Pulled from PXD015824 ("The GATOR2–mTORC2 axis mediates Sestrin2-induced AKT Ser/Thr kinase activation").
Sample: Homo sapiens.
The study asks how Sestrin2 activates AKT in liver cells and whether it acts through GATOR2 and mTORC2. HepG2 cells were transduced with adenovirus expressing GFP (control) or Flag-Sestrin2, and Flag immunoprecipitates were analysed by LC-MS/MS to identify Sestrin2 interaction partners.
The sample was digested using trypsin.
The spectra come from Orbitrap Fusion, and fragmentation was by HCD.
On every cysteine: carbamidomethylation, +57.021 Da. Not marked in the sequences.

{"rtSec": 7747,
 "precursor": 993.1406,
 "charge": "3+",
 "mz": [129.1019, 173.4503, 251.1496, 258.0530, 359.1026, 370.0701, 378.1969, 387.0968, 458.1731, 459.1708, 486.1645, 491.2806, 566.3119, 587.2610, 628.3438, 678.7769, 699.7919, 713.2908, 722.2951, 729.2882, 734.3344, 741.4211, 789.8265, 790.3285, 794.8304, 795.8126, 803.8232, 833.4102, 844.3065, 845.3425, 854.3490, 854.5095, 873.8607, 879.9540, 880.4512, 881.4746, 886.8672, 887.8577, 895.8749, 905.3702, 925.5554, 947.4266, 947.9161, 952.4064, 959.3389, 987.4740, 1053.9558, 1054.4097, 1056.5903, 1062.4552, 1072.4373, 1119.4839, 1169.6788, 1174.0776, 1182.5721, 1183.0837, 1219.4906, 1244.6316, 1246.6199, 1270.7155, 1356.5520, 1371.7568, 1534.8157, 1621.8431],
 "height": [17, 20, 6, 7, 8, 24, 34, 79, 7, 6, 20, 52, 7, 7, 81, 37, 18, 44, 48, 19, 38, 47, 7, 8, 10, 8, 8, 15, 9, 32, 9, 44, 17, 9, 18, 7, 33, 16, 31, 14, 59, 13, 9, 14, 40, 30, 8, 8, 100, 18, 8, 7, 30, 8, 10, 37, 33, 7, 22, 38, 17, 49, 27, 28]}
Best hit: CN[Ammonia-loss]EVKDDDLFHSYTTIMALIHLGSSK
Assignment confidence: favoured
Neutral mass: 2976.400 Da
Explained peaks: {"129.1019": "y1-H2O+", "251.1496": "internal-IH", "258.0530": "b2+", "359.1026": "a3+", "370.0701": "b3-NH3+", "378.1969": "y4+", "387.0968": "b3+", "459.1708": "internal-DDDL", "486.1645": "b4+", "491.2806": "y5+", "628.3438": "y6+", "678.7769": "b11++", "713.2908": "b12-H2O++", "722.2951": "b12++", "729.2882": "b6+", "741.4211": "y7+", "794.8304": "b13-H2O++", "803.8232": "b13++", "844.3065": "b7+", "845.3425": "b14-H2O++", "854.3490": "b14++", "854.5095": "y8+", "879.9540": "y16++", "880.4512": "y16++ 13C", "895.8749": "b15-H2O++", "925.5554": "y9+", "952.4064": "b16-H2O++", "959.3389": "b8+", "987.4740": "prec-NH3+++", "1053.9558": "b18-NH3++", "1054.4097": "b9-H2O+", "1056.5903": "y10+", "1062.4552": "b18++", "1072.4373": "b9+", "1169.6788": "y11+", "1174.0776": "y21-NH3++", "1182.5721": "y21++", "1219.4906": "b10+", "1246.6199": "y22++", "1270.7155": "y12+", "1356.5520": "b11+", "1371.7568": "y13+", "1534.8157": "y14+", "1621.8431": "y15+"}